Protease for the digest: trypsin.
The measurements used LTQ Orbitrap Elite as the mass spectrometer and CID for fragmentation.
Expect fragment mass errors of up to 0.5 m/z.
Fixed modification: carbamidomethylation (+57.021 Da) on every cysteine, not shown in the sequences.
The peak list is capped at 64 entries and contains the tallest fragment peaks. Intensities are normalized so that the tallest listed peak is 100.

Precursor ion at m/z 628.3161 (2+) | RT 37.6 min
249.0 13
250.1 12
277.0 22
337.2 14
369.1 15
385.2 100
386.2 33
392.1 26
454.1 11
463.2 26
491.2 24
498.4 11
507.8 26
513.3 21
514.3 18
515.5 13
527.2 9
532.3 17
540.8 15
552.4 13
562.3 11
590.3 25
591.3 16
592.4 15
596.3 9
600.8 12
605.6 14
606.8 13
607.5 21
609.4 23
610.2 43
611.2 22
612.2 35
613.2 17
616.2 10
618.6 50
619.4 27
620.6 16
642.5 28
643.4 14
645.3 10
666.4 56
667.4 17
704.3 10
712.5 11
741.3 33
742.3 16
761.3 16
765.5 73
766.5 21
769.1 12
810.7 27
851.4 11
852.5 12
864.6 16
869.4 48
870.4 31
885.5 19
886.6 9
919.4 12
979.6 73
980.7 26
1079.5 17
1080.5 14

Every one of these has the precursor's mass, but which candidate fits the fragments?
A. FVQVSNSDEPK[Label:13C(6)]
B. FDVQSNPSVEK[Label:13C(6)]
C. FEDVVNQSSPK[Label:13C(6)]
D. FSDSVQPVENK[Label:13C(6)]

It is C, FEDVVNQSSPK[Label:13C(6)]. Ion matches (b and y): 2 for A, 1 for B, 13 for C and 3 for D.

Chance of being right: 99%
Peak assignments:
a2 249.0
b2 277.0
y3 337.2
b3 392.1
a4 463.2
b4 491.2
y5 552.4
a5 562.3
b5 590.3
y6 666.4
y6 13C 667.4
b6 704.3
y7 765.5
y7 13C 766.5
y8 864.6
b8 919.4
y9 979.6
y9 13C 980.7